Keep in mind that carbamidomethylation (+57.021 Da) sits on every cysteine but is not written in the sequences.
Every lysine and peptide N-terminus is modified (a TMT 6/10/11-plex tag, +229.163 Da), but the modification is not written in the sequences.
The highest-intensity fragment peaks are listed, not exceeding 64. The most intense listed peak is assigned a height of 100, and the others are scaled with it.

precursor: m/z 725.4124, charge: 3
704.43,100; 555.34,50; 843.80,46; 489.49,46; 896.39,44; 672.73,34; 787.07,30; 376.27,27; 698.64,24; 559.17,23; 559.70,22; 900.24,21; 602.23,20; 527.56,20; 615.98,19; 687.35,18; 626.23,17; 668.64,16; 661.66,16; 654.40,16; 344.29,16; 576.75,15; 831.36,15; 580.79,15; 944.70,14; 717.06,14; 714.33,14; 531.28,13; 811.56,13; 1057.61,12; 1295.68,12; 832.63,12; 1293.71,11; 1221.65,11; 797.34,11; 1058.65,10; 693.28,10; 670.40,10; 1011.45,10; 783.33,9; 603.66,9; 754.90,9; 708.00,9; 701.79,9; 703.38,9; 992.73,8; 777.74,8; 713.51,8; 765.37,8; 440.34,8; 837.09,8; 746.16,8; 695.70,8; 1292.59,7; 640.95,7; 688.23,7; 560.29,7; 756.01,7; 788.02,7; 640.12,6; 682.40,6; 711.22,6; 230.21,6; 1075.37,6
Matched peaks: y1 +K = 376.27 | y2 +L = 489.49 | y3 +I = 602.23 | y5 +TQ = 831.36 | y6 +L = 944.70 | y7 +I = 1057.61 | b4 = 687.35 | b4^2 = 344.29 | b8^2 = 559.17 | b9^2 +I = 615.98 | b10^2 +L = 672.73 | b12^2 +TQ = 787.07 | b13^2 +I = 843.80 | b14^2 +L = 900.24 | y4-NH3 = 713.51 | b3-NH3 = 555.34 | b4-NH3 = 670.40 | b4 iso1 = 688.23 | y7 iso1 = 1058.65
Candidate: RGEDM[Oxidation]PADILTQILK [99%]
Modified residues: oxidation on M5
Calculated monoisotopic mass: 2173.2182 Da
Mass error: -1.3 ppm
Bond coverage: 7 of 14
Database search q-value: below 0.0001
Protein match: Cholesterol 24-hydroxylase (Cyp46a1, Q9WVK8)
Location: 267-281
Order taken from the database: R1-D4, M5-D8, T11-Q12

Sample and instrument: The sample was taken from Mus musculus. The sample: strain: C57BL/6J background; material: hippocampus; time: postnatal day 20; extract: total proteome (phospho-enrichment flow-through), high-pH reversed-phase fraction; tmt mix: 5 control and 5 Ndr1/2 double knockout hippocampi; fraction: high-pH fraction 4. Cleaved with trypsin. How were the spectra acquired? On Orbitrap Eclipse, using CID. Expect fragment mass errors of up to 0.5 m/z.